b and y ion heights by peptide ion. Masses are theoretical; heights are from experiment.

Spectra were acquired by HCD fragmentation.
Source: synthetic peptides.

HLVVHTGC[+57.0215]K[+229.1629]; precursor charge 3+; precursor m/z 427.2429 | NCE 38
Mz 251.150; intensity 770; id b2
Mz 268.657; intensity 120; id y2++
Mz 293.677; intensity 250; id b5++
Mz 344.200; intensity 90; id b6++
Mz 350.219; intensity 420; id b3
Mz 376.276; intensity 930; id y1
Mz 416.221; intensity 390; id y5++
Mz 449.287; intensity 810; id b4
Mz 536.306; intensity 410; id y2
Mz 593.328; intensity 1000; id y3
Mz 694.376; intensity 790; id y4
Mz 831.434; intensity 120; id y5

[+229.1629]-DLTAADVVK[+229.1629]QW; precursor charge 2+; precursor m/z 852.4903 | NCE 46
Mz 345.197; intensity 810; id b1
Mz 458.281; intensity 310; id b2
Mz 559.329; intensity 360; id b3
Mz 630.366; intensity 240; id b4
Mz 690.414; intensity 100; id y3
Mz 701.403; intensity 130; id b5
Mz 789.482; intensity 40; id y4
Mz 816.430; intensity 1000; id b6
Mz 888.550; intensity 40; id y5
Mz 915.498; intensity 150; id b7
Mz 1003.577; intensity 10; id y6
Mz 1014.567; intensity 40; id b8

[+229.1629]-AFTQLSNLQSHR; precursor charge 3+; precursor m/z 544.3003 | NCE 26
Mz 175.119; intensity 490; id y1
Mz 200.109; intensity 20; id y3++
Mz 264.138; intensity 30; id y4++
Mz 312.178; intensity 60; id y2
Mz 320.680; intensity 90; id y5++
Mz 377.701; intensity 110; id y6++
Mz 399.210; intensity 320; id y3
Mz 421.217; intensity 210; id y7++
Mz 448.276; intensity 140; id b2
Mz 477.759; intensity 90; id y8++
Mz 527.268; intensity 540; id y4
Mz 549.323; intensity 250; id b3
Mz 640.353; intensity 280; id y5
Mz 677.382; intensity 1000; id b4
Mz 728.891; intensity 190; id b11++
Mz 754.395; intensity 410; id y6
Mz 790.466; intensity 220; id b5
Mz 841.427; intensity 660; id y7
Mz 877.498; intensity 110; id b6
Mz 954.512; intensity 170; id y8
Mz 991.541; intensity 150; id b7
Mz 1104.625; intensity 30; id b8

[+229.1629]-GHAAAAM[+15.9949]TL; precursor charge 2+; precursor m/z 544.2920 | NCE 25
Mz 233.150; intensity 180; id y2
Mz 283.666; intensity 50; id b4++
Mz 319.185; intensity 160; id b5++
Mz 354.703; intensity 510; id b6++
Mz 380.185; intensity 90; id y3
Mz 424.251; intensity 40; id b2
Mz 428.221; intensity 1000; id b7++
Mz 478.745; intensity 520; id b8++
Mz 495.288; intensity 60; id b3
Mz 566.325; intensity 150; id b4
Mz 637.362; intensity 210; id b5
Mz 708.399; intensity 280; id b6
Mz 855.434; intensity 140; id b7